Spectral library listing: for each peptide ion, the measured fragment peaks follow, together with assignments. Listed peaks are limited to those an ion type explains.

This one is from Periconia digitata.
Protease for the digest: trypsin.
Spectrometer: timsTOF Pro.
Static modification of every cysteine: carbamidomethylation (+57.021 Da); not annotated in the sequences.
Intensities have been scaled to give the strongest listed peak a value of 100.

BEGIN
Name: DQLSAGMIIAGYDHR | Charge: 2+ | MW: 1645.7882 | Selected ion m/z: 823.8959
idx,M/Z,Abund (%),ion
1,312.173,1,y2
2,357.174,2,b3
3,426.193,1,b4-H2O
4,497.240,2,b5-H2O
5,515.245,1,b5
6,572.256,2,y4-H2O
7,590.259,1,y4
8,647.287,10,y5
9,675.315,1,a7
10,703.305,5,b7
11,718.321,10,y6
12,799.372,1,b8-NH3
13,816.390,6,b8
14,831.406,12,y7
15,929.470,3,b9
16,944.495,6,y8
17,1075.534,3,y9
18,1132.558,5,y10
19,1203.596,4,y11
20,1290.618,8,y12
21,1403.711,5,y13
22,1513.766,2,y14-H2O
23,1531.774,5,y14
24,1646.788,100,prec
END
Posterior probability: 99%

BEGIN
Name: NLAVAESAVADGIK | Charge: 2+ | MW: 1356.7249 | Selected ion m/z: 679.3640
idx,M/Z,Abund (%),ion
1,228.132,5,b2
2,299.167,16,b3
3,317.210,2,y3
4,503.277,7,y5
5,598.307,2,b6
6,602.347,2,y6
7,670.852,4,prec-NH3^2
8,673.384,4,y7
9,756.381,2,b8
10,760.414,31,y8
11,855.453,2,b9
12,871.455,2,y9-H2O
13,889.456,34,y9
14,942.486,3,y10-H2O
15,960.491,100,y10
16,1059.564,67,y11
17,1112.582,5,y12-H2O
18,1130.601,64,y12
END
Posterior probability: 99%

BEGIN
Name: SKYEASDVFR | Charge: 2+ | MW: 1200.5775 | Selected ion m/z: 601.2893
idx,M/Z,Abund (%),ion
1,216.132,1,b2
2,508.232,3,b4
3,557.774,2,y9^2
4,592.781,4,prec-NH3^2
5,623.313,8,y5
6,694.350,12,y6
7,781.329,2,b7
8,823.392,19,y7
9,986.453,40,y8
10,1096.521,1,y9-H2O
11,1201.571,100,prec
END
Posterior probability: 99%

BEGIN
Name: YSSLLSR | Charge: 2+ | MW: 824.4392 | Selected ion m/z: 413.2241
idx,M/Z,Abund (%),ion
1,262.146,1,y2
2,288.151,2,int. SSL
3,358.203,2,y3-NH3
4,375.230,13,y3
5,404.217,2,prec-H2O^2
6,433.204,2,b4-H2O
7,488.312,15,y4
8,557.335,3,y5-H2O
9,575.344,61,y5
10,662.377,100,y6
END
Posterior probability: 99%